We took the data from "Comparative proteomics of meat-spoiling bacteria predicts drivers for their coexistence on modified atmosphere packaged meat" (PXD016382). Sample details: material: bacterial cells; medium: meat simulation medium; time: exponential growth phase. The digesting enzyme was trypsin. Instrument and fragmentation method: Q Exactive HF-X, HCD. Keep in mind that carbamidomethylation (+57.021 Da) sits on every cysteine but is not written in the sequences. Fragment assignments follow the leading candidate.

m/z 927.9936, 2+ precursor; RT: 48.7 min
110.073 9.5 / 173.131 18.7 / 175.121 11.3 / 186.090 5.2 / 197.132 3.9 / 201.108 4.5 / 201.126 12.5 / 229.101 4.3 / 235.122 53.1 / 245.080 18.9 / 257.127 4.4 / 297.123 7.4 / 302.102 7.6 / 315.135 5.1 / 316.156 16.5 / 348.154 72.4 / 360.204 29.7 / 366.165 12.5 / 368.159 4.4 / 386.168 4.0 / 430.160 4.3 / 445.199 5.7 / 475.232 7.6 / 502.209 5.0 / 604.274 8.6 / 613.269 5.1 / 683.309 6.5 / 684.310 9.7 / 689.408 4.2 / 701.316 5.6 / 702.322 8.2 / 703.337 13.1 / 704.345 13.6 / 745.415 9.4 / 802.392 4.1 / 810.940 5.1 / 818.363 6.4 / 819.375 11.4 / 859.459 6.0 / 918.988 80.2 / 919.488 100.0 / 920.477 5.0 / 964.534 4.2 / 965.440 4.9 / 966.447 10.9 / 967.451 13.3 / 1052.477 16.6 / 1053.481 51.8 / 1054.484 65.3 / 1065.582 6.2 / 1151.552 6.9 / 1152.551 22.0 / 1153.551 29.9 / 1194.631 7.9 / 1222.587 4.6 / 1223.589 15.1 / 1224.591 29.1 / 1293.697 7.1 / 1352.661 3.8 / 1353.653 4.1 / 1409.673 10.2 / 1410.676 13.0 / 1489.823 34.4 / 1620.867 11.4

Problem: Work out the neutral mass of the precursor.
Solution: Using (m/z − 1.00728) × 2, the mass is 1853.973 Da.

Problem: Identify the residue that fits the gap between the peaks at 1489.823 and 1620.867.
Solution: Gap of 131.044 observed, consistent with residue mass 131.040 for methionine (M).

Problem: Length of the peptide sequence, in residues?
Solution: It has 17 residues.

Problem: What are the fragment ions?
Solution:
110.073,imm(H)
175.121,y1
235.122,b2
348.154,b3-H2O
366.165,b3
689.408,y7
745.415,y14^2+
810.940,y15^2+
859.459,y16^2+
918.988,precursor-H2O^2+
919.488,precursor-NH3^2+
964.534,y9
1065.582,y10
1194.631,y11
1293.697,y12
1489.823,y14
1620.867,y15

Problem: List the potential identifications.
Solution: HPMPVVETFQGSGIISR, confident
Probably co-isolated: SLDEGQAVSFDVEDGQR [z=2] - b2 201.126, b3 316.156, y3 360.204, b4 445.199, y4 475.232, y5 604.274, b7 701.316, y8 965.440, y9 1052.477, y10 1151.552, y11 1222.587